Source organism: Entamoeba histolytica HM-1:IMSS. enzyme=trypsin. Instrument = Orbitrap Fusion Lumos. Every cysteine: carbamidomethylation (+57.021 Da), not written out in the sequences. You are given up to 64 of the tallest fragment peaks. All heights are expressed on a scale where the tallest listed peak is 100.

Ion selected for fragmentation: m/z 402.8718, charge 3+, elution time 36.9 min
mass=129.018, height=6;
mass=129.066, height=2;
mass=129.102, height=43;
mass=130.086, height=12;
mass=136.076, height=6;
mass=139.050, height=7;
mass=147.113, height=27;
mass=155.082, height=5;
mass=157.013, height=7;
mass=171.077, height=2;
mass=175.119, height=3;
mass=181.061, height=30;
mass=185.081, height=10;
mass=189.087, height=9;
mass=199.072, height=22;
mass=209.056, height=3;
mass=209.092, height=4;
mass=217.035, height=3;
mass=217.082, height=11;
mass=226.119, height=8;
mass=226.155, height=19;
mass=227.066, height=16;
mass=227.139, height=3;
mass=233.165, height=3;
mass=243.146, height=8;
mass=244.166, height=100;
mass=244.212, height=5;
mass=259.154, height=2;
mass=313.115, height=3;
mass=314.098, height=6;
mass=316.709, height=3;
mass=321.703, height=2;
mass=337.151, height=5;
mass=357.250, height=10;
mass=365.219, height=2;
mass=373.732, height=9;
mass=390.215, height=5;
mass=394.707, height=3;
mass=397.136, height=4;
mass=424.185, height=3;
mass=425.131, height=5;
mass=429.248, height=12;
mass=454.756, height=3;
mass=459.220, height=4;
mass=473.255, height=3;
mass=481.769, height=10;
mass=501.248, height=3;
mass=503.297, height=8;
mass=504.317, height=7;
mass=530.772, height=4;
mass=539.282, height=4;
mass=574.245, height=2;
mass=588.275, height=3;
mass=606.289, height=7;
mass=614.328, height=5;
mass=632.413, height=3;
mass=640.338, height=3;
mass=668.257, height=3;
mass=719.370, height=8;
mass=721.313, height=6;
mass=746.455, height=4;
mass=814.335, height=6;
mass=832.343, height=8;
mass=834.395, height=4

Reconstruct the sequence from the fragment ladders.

Charge 3+ and m/z 402.8718 put the neutral mass of the precursor at 1205.594 Da.

y ladder from the C-terminus, baseline water + proton = 19.018:
y1 147.113: +128.095 = K
y2 244.166: +97.053 = P
y3 357.250: +113.084 = L/I
y4 504.317: +147.067 = F
y5 632.413: +128.096 = K
y6 746.455: +114.042 = N
From the final y ion to the whole peptide (MH+): 460.15 = an unassigned stretch

So far the sequence reads <460.15>NKFLPK, with masses in place of the unread parts. Leu and Ile weigh the same, so both are written L.

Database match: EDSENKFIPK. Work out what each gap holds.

EDSE weighs 460.144, for the gap of 460.15.
Peptide mass: 1205.593 Da (calculated).

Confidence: 99%
What each peak is:
m/z 244.166: y2
m/z 129.102: y1-H2O
m/z 147.113: y1
m/z 226.155: y2-H2O
m/z 227.066: b2-H2O
m/z 429.248: y7-H2O^2
m/z 130.086: y1-NH3
m/z 217.082: a2
m/z 357.250: y3
m/z 481.769: y8^2
m/z 373.732: y6^2
m/z 832.343: b7-H2O
m/z 243.146: internal-NK
m/z 503.297: internal-NKFI
m/z 504.317: y4
m/z 314.098: b3-H2O
m/z 390.215: internal-NKF
m/z 746.455: y6
m/z 539.282: y9^2
m/z 530.772: y9-NH3^2
m/z 459.220: internal-SENK
m/z 227.139: y2-NH3
m/z 473.255: y8-NH3^2
m/z 632.413: y5
m/z 316.709: y5^2
m/z 365.219: y6-NH3^2